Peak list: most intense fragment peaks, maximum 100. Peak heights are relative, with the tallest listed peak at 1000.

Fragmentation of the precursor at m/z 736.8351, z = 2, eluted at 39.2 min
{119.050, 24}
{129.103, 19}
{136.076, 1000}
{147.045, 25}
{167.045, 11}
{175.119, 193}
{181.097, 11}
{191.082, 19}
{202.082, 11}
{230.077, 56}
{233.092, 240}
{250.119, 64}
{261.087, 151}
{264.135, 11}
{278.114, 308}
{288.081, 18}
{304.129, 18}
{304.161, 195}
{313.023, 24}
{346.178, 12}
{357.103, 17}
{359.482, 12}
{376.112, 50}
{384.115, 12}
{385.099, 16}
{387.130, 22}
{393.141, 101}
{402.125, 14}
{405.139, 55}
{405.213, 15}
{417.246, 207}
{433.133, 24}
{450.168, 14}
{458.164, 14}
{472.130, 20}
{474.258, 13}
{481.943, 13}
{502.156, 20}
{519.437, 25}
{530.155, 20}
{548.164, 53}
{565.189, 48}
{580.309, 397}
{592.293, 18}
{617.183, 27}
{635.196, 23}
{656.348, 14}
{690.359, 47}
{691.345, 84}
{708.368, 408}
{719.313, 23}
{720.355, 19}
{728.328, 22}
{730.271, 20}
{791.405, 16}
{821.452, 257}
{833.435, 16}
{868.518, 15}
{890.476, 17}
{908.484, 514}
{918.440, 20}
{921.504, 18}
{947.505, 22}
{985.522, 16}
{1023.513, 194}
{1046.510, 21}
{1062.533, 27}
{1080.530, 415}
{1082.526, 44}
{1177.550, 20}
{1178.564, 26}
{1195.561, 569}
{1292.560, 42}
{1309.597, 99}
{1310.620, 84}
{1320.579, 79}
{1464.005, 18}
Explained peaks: 175.119 = y1 | 304.161 = y2 | 417.246 = y3 | 580.309 = y4 | 708.368 = y5 | 821.452 = y6 | 908.484 = y7 | 1023.513 = y8 | 1080.530 = y9 | 1195.561 = y10 | 1309.597 = y11 | 278.114 = b2 | 393.141 = b3 | 565.189 = b5 | 690.359 = y5-H2O | 691.345 = y5-NH3 | 890.476 = y7-H2O | 1177.550 = y10-H2O | 261.087 = b2-NH3 | 376.112 = b3-NH3 | 433.133 = b4-NH3 | 548.164 = b5-NH3 | 635.196 = b6-NH3 | 250.119 = a2 | 728.328 = precursor-NH3++ | 202.082 = internal-ND-CO | 230.077 = internal-ND | 288.081 = internal-DGD | 402.125 = internal-NDGD | 405.213 = internal-LQY | 136.076 = immonium Y
Suggested sequence: YNDGDSLQYIER (prob. 99%)
Elemental formula: C63H93N17O24; Calculated mass: 1471.6579 Da; Share of listed intensity explained: 81%; Source protein: Serine/threonine-protein kinase PLK1 (PLK1, P53350); Position in protein: 445-456; Organism: Homo sapiens; Stretches of unproven order: none

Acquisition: The biological source of the sample is Homo sapiens. Fragmented using HCD.